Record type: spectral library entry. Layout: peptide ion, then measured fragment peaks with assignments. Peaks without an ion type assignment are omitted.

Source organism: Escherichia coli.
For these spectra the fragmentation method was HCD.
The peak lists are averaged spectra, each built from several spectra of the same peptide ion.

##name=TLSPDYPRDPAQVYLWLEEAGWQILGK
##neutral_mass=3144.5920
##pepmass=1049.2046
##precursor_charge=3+
# ProductMz	INTENSITY	ion
302.173	16	b3
317.220	59	y3
430.305	35	y4
558.363	26	y5
671.329	25	b12^2+
711.858	14	b13-H2O^2+
720.863	35	b13^2+
793.391	17	b14-H2O^2+
801.469	90	y7
802.461	29	y7 isotope
858.936	16	b15^2+
872.507	53	y8
951.979	22	b16^2+
1001.548	53	y9
1045.503	14	b9
1112.573	16	y10-H2O
1130.589	100	y10
1243.675	74	y11
1341.653	25	b12
1429.754	61	y12
1440.719	33	b13
1542.837	19	y13
1603.787	29	b14
1688.860	14	a15
1716.868	47	b15
END
Confidence: confident

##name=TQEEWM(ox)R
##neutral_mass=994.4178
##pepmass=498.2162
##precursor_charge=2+
# ProductMz	INTENSITY	ion
101.071	13	Q immonium
102.055	17	E immonium
104.053	17	M immonium
175.119	56	y1
212.102	14	b2-H2O
230.113	52	b2
322.153	13	y2
438.685	15	y6-H2O^2+
444.235	17	y3-CH4SO
508.233	22	y3
573.278	23	y4-CH4SO
637.274	22	y4
702.320	100	y5-CH4SO
766.315	61	y5
877.347	11	y6-NH3
END
Confidence: confident